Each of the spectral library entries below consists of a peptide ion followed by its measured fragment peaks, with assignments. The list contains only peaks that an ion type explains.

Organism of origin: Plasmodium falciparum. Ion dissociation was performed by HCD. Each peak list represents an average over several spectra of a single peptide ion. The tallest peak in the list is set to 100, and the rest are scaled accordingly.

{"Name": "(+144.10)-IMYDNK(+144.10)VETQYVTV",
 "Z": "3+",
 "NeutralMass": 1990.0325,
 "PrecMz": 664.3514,
 "peak_list": {"136.076": [72, "Y immonium"],"145.108": [23, "intact tag"],"201.124": [26, "y2-H2O+"],"212.103": [4, "internal TQ-H2O"],"219.134": [74, "y2+"],"229.119": [5, "internal VE"],"230.114": [6, "internal TQ"],"230.199": [10, "a1+"],"235.145": [4, "internal YV-CO"],"258.194": [23, "b1+"],"263.139": [5, "internal YV"],"300.193": [4, "y3-H2O+"],"364.187": [4, "internal YVT"],"389.233": [6, "b2+"],"527.287": [21, "b6++"],"552.299": [5, "b3+"],"576.822": [24, "b7++"],"641.344": [41, "b8++"],"667.325": [19, "b4+"],"682.862": [24, "b9-H2O++"],"691.867": [28, "b9++"],"720.385": [4, "y11++"],"746.891": [35, "b10-H2O++"],"755.896": [100, "b10++"],"828.918": [4, "b11-NH3++"],"837.428": [28, "b11++"],"1053.570": [4, "b6+"],"1281.681": [4, "b8+"]}}
Match confidence: 99%

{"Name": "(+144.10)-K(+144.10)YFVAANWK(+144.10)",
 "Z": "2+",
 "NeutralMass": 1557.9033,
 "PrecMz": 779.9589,
 "peak_list": {"145.109": [50, "intact tag"],"159.092": [28, "W immonium"],"291.215": [100, "y1+"],"389.312": [7, "a1+"],"413.758": [6, "b4++"],"417.306": [25, "b1+"],"460.268": [7, "y2-NH3+"],"477.295": [83, "y2+"],"484.794": [10, "b6++"],"541.816": [12, "b7++"],"552.373": [16, "a2+"],"574.311": [10, "y3-NH3+"],"580.369": [25, "b2+"],"591.338": [55, "y3+"],"662.375": [53, "y4+"],"699.443": [24, "a3+"],"727.439": [60, "b3+"],"733.412": [82, "y5+"],"770.954": [15, "precursor-H2O++"],"771.449": [31, "precursor-NH3++"],"798.513": [25, "a4+"],"826.507": [64, "b4+"],"832.481": [41, "y6+"],"869.551": [4, "a5+"],"897.545": [49, "b5+"],"962.524": [5, "y7-NH3+"],"968.581": [30, "b6+"],"979.550": [46, "y7+"],"1082.626": [54, "b7+"],"1142.613": [62, "y8+"],"1240.709": [6, "a8+"],"1268.704": [14, "b8+"]}}
Match confidence: 99%

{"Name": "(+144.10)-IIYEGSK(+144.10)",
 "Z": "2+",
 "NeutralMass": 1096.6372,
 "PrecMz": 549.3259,
 "peak_list": {"136.076": [100, "Y immonium"],"145.109": [30, "intact tag"],"230.198": [4, "a1+"],"258.193": [10, "b1+"],"291.215": [64, "y1+"],"360.239": [3, "y2-H2O+"],"371.277": [8, "b2+"],"378.247": [19, "y2+"],"417.257": [5, "y3-H2O+"],"435.268": [78, "y3+"],"506.347": [10, "a3+"],"534.342": [8, "b3+"],"540.320": [7, "precursor-H2O++"],"546.300": [22, "y4-H2O+"],"564.310": [53, "y4+"],"635.385": [4, "a4+"],"663.384": [14, "b4+"],"709.362": [3, "y5-H2O+"],"727.374": [73, "y5+"],"807.439": [3, "b6+"],"822.447": [5, "y6-H2O+"],"840.458": [63, "y6+"]}}
Match confidence: 99%

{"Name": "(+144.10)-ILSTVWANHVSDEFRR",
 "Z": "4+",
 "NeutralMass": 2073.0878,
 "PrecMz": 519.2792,
 "peak_list": {"110.071": [8, "H immonium"],"145.108": [20, "intact tag"],"159.092": [100, "W immonium"],"175.119": [38, "y1+"],"209.140": [9, "internal HV-CO"],"230.198": [8, "a1+"],"237.135": [7, "internal HV"],"239.648": [30, "y3++"],"252.110": [12, "internal NH"],"258.193": [18, "b1+"],"304.169": [28, "y4++"],"323.147": [9, "internal ANH"],"349.177": [11, "y8+++"],"351.179": [4, "internal NHV"],"371.278": [17, "b2+"],"405.198": [13, "y6++"],"440.300": [16, "b3-H2O+"],"454.733": [23, "y7++"],"458.308": [13, "b3+"],"472.897": [4, "y11+++"],"473.231": [6, "y11+++ 13C"],"478.289": [4, "y3+"],"514.747": [4, "y8-NH3++"],"523.263": [23, "y8++"],"541.348": [49, "b4-H2O+"],"559.358": [20, "b4+"],"571.771": [13, "y9-NH3++"],"580.284": [31, "y9++"],"590.309": [5, "y4-NH3+"],"607.289": [8, "y10-NH3++"],"607.791": [9, "y10-NH3++ 13C"],"615.803": [55, "y10++"],"640.416": [26, "b5-H2O+"],"658.427": [14, "b5+"],"700.329": [15, "y11-NH3++"],"708.843": [42, "y11++"],"758.378": [5, "y12++"],"792.365": [14, "y6-NH3+"],"809.393": [9, "y6+"],"852.417": [6, "y14++"],"891.433": [5, "y7-NH3+"]}}
Match confidence: 99%

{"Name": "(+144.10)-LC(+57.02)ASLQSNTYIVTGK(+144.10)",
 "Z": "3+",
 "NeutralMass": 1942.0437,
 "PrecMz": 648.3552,
 "peak_list": {"133.044": [7, "C(cam) immonium"],"136.076": [100, "Y immonium"],"145.109": [62, "intact tag"],"173.129": [5, "internal SL-CO"],"183.114": [4, "internal SL-H2O"],"184.073": [3, "internal SN-H2O"],"185.166": [11, "internal IV-CO"],"198.088": [12, "internal QS-H2O"],"201.124": [9, "internal SL"],"202.083": [8, "internal SN"],"213.161": [5, "internal IV"],"216.099": [14, "internal QS"],"230.199": [11, "a1+"],"237.125": [9, "internal TY-CO"],"242.151": [5, "internal LQ"],"247.109": [3, "internal TY-H2O"],"249.161": [12, "internal YI-CO"],"258.195": [18, "b1+"],"265.120": [7, "internal TY"],"277.156": [6, "internal YI"],"285.121": [15, "internal SNT-H2O"],"291.217": [97, "y1+"],"303.131": [9, "internal SNT"],"348.239": [80, "y2+"],"418.227": [10, "b2+"],"431.276": [4, "y3-H2O+"],"449.287": [90, "y3+"],"461.270": [3, "a3+"],"489.265": [19, "b3+"],"530.346": [5, "y4-H2O+"],"548.307": [3, "a4+"],"548.356": [64, "y4+"],"558.287": [27, "b4-H2O+"],"576.297": [33, "b4+"],"661.388": [3, "a5+"],"661.442": [26, "y5+"],"671.372": [22, "b5-H2O+"],"689.384": [15, "b5+"],"817.442": [21, "b6+"],"824.507": [7, "y6+"],"886.463": [5, "b7-H2O+"],"904.474": [6, "b7+"],"1101.555": [7, "b9-H2O+"]}}
Match confidence: 99%

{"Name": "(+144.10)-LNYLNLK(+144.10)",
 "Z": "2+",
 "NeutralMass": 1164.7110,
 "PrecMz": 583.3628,
 "peak_list": {"136.076": [20, "Y immonium"],"145.109": [78, "intact tag"],"200.139": [6, "internal LN-CO"],"228.134": [15, "internal LN"],"230.199": [15, "a1+"],"249.160": [5, "internal YL-CO"],"250.119": [11, "internal NY-CO"],"258.193": [18, "b1+"],"274.189": [3, "y1-NH3+"],"277.155": [4, "internal YL"],"278.114": [10, "internal NY"],"291.215": [100, "y1+"],"341.219": [2, "internal LNL"],"344.241": [4, "a2+"],"372.236": [23, "b2+"],"386.288": [3, "y2-H2O+"],"391.198": [18, "internal NYL"],"404.299": [48, "y2+"],"500.334": [4, "y3-H2O+"],"501.315": [12, "y3-NH3+"],"504.282": [2, "internal YLNL"],"505.240": [5, "internal NYLN"],"507.305": [33, "a3+"],"518.342": [53, "y3+"],"574.357": [3, "precursor-H2O++"],"574.850": [11, "precursor-NH3++"],"614.401": [2, "y4-NH3+"],"620.390": [5, "a4+"],"631.426": [41, "y4+"],"648.384": [14, "b4+"],"745.405": [3, "b5-NH3+"],"762.427": [17, "b5+"],"794.490": [25, "y5+"],"875.510": [5, "b6+"],"891.508": [9, "y6-NH3+"],"908.533": [42, "y6+"]}}
Match confidence: 99%